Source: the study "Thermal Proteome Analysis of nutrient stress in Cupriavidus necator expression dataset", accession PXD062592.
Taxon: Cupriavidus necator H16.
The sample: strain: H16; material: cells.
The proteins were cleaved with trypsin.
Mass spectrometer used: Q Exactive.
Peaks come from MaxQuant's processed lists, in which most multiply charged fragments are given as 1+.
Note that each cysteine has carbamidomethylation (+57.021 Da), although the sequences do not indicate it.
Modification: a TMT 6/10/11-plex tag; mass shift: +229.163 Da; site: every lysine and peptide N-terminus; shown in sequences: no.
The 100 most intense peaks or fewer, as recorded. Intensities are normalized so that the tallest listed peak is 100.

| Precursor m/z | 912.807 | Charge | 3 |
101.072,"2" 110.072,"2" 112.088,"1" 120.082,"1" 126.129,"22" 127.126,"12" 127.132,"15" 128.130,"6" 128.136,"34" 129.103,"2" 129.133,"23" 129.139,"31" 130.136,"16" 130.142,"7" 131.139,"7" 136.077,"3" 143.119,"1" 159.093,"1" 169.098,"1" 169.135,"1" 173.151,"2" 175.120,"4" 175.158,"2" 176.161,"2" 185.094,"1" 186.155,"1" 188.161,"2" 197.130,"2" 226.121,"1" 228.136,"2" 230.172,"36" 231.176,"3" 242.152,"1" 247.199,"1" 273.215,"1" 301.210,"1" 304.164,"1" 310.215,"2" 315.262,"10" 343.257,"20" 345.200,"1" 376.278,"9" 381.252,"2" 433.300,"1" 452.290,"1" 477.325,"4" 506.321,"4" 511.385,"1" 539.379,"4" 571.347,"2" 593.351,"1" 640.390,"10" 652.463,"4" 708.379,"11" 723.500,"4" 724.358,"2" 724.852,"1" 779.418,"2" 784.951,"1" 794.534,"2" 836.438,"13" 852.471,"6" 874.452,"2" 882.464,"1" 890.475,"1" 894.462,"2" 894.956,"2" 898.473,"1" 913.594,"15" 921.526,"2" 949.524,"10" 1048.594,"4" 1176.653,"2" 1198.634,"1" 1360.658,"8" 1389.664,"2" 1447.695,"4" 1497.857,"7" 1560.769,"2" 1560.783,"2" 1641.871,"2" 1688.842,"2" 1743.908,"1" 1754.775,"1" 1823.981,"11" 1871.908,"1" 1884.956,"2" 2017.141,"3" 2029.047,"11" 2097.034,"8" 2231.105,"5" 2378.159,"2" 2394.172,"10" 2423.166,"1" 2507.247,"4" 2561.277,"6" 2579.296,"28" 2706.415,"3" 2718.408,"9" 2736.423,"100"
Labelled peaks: y1+ at 376.278; y2+ at 477.325; y3+ at 640.390; y5+ at 874.452; y10+ at 1360.658; y11+ at 1447.695; y11++ at 724.358; y12+ at 1560.769; y13+ at 1688.842; y14++ at 894.462; y17+ at 2029.047; y19+ at 2231.105; y20+ at 2394.172; b1+ at 343.257; b2+ at 506.321; b3+ at 593.351; b4+ at 708.379; b5+ at 779.418; b6+ at 836.438; b7+ at 949.524; b8+ at 1048.594; b9+ at 1176.653; b18+ at 2097.034; a1+ at 315.262; a7+ at 921.526; precursor+ at 2736.423; int(AGI) at 242.152; Imm-Q at 101.072; Imm-Y at 136.077; intact tag at 230.172; reporter ion at 126.129; reporter ion at 127.126; reporter ion at 127.132; reporter ion at 128.130; reporter ion at 128.136; reporter ion at 129.133; reporter ion at 129.139; reporter ion at 130.136; reporter ion at 130.142; reporter ion at 131.139; intact tag isotope at 231.176; y14++ isotope at 894.956
Matches:
1. IYSDAGIVQISPSSTNPDYTK with a sodium ion in place of a proton (+21.982 Da) (unlocalised) (0.90)
From protein: ABC-type transporter, periplasmic component: HAAT family (livK2, Q0K7B6)
Location: 138-158